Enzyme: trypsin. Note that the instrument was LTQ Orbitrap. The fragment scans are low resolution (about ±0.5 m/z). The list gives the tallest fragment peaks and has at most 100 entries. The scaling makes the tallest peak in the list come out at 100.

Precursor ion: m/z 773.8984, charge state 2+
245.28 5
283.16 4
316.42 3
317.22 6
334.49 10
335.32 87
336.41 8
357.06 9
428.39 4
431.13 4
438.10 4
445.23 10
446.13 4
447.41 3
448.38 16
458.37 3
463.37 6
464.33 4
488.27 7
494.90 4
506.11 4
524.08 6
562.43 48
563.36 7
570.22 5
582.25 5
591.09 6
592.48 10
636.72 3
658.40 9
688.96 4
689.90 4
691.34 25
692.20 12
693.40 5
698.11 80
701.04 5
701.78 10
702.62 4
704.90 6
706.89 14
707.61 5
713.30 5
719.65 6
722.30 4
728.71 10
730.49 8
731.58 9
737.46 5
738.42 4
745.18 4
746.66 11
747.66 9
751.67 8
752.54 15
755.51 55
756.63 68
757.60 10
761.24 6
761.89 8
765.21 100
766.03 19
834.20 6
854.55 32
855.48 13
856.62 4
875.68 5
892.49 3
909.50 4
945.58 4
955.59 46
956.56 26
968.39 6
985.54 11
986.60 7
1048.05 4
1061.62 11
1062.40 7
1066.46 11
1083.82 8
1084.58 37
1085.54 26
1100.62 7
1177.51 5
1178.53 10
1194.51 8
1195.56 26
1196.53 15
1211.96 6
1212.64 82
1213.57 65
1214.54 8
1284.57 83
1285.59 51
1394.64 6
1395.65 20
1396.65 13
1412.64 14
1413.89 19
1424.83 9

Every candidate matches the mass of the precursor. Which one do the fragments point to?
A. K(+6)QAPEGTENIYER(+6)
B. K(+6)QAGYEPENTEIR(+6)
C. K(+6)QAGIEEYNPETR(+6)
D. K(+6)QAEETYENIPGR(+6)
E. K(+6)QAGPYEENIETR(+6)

Chosen: D (K(+6)QAEETYENIPGR(+6)). Matches among the b and y ions: 6 for A, 8 for B, 7 for C, 18 for D and 9 for E.

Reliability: 0.99
Peak annotations:
245.28 → b2-H2O
334.49 → b3
335.32 → y3
445.23 → b4-H2O
446.13 → b4-H2O M+1
448.38 → y4
463.37 → b4
562.43 → y5
563.36 → y5 M+1
592.48 → b5
691.34 → y6
692.20 → y6 M+1
698.11 → y12-H2O 2+
706.89 → y12 2+
765.21 → parent-H2O 2+
854.55 → y7
855.48 → y7 M+1
955.59 → y8
956.56 → y8 M+1
968.39 → b8-NH3
985.54 → b8
986.60 → b8 M+1
1084.58 → y9
1085.54 → y9 M+1
1194.51 → b10-H2O
1195.56 → b10-NH3 or y10-H2O
1212.64 → b10
1284.57 → y11
1285.59 → y11 M+1
1394.64 → y12-H2O
1395.65 → y12-NH3
1396.65 → y12-NH3 M+1
1412.64 → y12